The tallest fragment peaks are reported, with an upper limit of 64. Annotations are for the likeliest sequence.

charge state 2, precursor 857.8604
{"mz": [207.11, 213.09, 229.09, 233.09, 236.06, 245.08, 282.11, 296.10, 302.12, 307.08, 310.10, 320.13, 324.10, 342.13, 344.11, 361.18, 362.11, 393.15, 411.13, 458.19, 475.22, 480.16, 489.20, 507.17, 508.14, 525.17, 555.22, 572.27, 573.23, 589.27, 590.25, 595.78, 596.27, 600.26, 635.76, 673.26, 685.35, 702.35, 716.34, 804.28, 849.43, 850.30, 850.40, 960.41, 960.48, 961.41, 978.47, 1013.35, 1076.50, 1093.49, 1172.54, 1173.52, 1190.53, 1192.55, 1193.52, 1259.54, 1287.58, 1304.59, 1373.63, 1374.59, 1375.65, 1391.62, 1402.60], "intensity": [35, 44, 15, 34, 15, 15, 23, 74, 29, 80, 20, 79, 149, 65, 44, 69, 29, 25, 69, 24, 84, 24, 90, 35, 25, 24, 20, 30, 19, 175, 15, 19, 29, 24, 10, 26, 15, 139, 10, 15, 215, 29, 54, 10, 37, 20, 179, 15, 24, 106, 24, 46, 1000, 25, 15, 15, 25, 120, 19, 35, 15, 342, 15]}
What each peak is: 361.18 y3 +GER, 475.22 y4 +N, 589.27 y5 +N, 702.35 y6 +I, 849.43 y7 +F, 978.47 y8 +E, 1093.49 y9 +D, 1190.53 y10 +P, 595.78 y10++, 1304.59 y11 +N, 1391.62 y12 +S, 324.10 b2 +YC(cam), 411.13 b3 +S, 525.17 b4 +N, 1013.35 b8, 458.19 y4-NH3, 1172.54 y10-H2O, 1173.52 y10-NH3, 1287.58 y11-NH3, 1373.63 y12-H2O, 1374.59 y12-NH3, 507.17 b4-H2O, 508.14 b4-NH3, 296.10 a2, 213.09 internal PD, 342.13 internal PDE, 362.11 internal C(cam)SN, 489.20 internal PDEF
Rank 1: YC(cam)SNPDEFINNGER
Assignment confidence: 0.99
Runners-up: nothing close
Modifications: carbamidomethylation on C2
Elemental formula: C71H103N21O27S
Theoretical neutral mass: 1713.7053 Da
Bond coverage: 10 of 13
Protein's organism: Oncorhynchus mykiss
Stretches of unproven order: Y1-C2, G12-R14

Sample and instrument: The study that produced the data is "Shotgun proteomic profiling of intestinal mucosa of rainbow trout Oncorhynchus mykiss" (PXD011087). The sample comes from Oncorhynchus mykiss. Recorded for this sample: material: posterior intestinal mucosa; treatment: mock exposure (sterile tryptic soya broth); time: 3 days post exposure; extract: FASP tryptic digest. Digestion of the proteins employed trypsin. What were the spectra measured on? TripleTOF 5600.